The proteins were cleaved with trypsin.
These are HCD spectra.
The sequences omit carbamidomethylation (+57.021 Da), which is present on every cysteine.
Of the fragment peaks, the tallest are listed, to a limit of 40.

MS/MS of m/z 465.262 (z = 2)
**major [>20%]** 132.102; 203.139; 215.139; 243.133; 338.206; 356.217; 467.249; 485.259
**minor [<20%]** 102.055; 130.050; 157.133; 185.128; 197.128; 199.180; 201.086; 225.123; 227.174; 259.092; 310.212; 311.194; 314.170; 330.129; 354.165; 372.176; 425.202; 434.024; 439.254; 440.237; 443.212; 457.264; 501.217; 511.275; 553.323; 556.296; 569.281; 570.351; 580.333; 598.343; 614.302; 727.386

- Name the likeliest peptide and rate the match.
  ELLELEAL (almost certain)

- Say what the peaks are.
  132.102  y1
243.133  b2
203.139  y2
215.139  a2
356.217  b3
485.259  b4
467.249  b4-H2O
338.206  b3-H2O
102.055  a1
372.176  int. ELE
225.123  b2-H2O
314.170  y3-H2O
354.165  int. ELE-H2O
201.086  int. EA
598.343  b5
443.212  int. ELEA
580.333  b5-H2O
227.174  int. LL
457.264  a4
556.296  y5-H2O
570.351  a5
199.180  int. LL-CO
727.386  b6
185.128  y2-H2O